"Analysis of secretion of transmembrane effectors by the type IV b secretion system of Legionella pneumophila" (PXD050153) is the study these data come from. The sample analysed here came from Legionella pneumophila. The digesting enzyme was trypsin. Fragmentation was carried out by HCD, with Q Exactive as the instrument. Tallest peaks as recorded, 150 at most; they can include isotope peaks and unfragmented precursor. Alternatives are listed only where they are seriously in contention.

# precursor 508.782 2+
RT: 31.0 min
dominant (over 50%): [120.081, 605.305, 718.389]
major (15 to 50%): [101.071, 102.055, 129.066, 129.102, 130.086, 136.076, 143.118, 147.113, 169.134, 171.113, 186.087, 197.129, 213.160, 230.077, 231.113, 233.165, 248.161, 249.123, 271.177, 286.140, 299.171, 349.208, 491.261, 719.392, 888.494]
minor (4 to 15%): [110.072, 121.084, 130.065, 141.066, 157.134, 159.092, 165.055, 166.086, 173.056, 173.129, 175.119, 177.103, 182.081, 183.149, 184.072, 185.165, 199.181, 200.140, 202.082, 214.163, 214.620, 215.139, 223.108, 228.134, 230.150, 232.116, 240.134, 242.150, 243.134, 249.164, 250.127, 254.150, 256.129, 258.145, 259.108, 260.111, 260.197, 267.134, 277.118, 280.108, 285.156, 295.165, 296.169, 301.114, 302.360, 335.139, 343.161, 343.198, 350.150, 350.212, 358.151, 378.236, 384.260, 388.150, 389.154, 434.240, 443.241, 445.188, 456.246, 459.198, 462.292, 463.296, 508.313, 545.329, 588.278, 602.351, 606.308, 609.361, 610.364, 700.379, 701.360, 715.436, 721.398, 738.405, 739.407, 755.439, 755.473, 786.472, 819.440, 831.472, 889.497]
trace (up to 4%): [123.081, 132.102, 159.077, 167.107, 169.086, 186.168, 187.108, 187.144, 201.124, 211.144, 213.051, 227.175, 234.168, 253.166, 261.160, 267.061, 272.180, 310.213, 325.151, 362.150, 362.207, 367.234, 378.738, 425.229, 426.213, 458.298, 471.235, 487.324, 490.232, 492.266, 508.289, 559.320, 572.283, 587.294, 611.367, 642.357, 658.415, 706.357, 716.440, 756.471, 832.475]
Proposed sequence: GAGLLNGWTK - 99%
Formula: C46H73N13O13
Bonds covered: 8 of 9
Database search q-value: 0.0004
Neutral mass: 1015.549 Da
Peptide ends: one end was not made by the enzyme
Residues the ladder does not order: G1-A2
Peaks accounted for: 101.071 a2; 129.066 b2; 129.102 y1-H2O; 130.086 y1-NH3; 147.113 y1; 159.092 immonium W; 186.087 b3; 230.150 y2-H2O; 242.150 internal AGL; 248.161 y2; 249.164 y2 isotope; 271.177 a4; 272.180 a4 isotope; 285.156 internal LNG; 299.171 b4; 358.151 internal NGW; 434.240 y3; 459.198 internal NGWT; 471.235 internal LNGW; 491.261 y4; 492.266 y4 isotope; 587.294 y5-H2O; 588.278 y5-NH3; 605.305 y5; 606.308 y5 isotope; 700.379 y6-H2O; 701.360 y6-NH3; 718.389 y6; 719.392 y6 isotope; 831.472 y7; 832.475 y7 isotope; 888.494 y8; 889.497 y8 isotope